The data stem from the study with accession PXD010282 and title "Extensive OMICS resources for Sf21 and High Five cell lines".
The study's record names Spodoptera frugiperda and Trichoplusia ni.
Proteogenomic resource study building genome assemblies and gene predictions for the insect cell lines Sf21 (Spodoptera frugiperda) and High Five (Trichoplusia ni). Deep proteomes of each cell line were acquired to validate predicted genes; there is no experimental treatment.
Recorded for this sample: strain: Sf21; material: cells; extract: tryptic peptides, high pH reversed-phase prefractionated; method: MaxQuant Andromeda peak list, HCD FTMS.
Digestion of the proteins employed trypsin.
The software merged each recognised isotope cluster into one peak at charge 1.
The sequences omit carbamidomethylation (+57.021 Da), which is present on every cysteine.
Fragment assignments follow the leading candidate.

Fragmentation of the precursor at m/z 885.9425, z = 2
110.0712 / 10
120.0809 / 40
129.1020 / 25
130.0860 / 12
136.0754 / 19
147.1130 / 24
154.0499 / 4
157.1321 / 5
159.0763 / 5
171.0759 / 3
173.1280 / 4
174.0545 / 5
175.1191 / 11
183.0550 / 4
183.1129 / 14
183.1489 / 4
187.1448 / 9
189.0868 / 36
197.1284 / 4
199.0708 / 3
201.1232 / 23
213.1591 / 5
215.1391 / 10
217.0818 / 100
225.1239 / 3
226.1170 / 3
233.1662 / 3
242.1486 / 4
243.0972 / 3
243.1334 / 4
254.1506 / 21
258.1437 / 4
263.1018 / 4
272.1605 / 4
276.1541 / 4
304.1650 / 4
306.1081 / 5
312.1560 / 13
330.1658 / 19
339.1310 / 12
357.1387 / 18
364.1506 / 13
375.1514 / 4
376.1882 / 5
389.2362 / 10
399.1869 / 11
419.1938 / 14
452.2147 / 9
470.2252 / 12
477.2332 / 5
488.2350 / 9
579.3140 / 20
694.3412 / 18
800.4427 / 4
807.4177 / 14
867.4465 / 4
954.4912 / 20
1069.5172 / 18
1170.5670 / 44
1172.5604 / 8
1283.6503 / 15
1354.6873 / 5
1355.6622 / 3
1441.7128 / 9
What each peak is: [(120.0809, "imm. F"), (129.1020, "y1-H2O"), (130.0860, "y1-NH3"), (147.1130, "y1"), (159.0763, "internal SA"), (173.1280, "internal IS-CO"), (183.1129, "internal IS-H2O"), (187.1448, "internal LT-CO"), (189.0868, "a2"), (197.1284, "internal LT-H2O"), (199.0708, "b2-H2O"), (201.1232, "internal IS"), (215.1391, "internal LT"), (217.0818, "b2"), (225.1239, "internal EI-H2O"), (243.1334, "internal EI"), (254.1506, "internal ISA-H2O"), (258.1437, "y2-H2O"), (263.1018, "internal DF"), (272.1605, "internal ISA"), (276.1541, "y2"), (304.1650, "internal W(+3.99)L"), (306.1081, "internal DW(+3.99)"), (312.1560, "b3-H2O"), (330.1658, "b3"), (364.1506, "internal TDF"), (376.1882, "internal DFL"), (389.2362, "y3"), (399.1869, "b4-H2O"), (419.1938, "internal LDW(+3.99)"), (470.2252, "b5-H2O"), (477.2332, "internal LTDF"), (488.2350, "b5"), (579.3140, "y4"), (694.3412, "y5"), (807.4177, "y6"), (954.4912, "y7"), (1069.5172, "y8"), (1170.5670, "y9"), (1283.6503, "y10"), (1354.6873, "y11"), (1441.7128, "y12")]
Suggested sequence: SEISALTDFLDW(+3.99)LEK 0.90
Elemental formula: C80H123N17O28; Monoisotopic mass: 1769.8723 Da; Explained intensity: 81%; Cleavages seen: 13 of 14; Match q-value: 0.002; Source protein: Maternal protein exuperantia (LOC118269149, A0A9R0DWZ9); Taxon: Spodoptera frugiperda; Observed mass: 1769.870 Da; Residues whose order the peaks leave open: S1-E2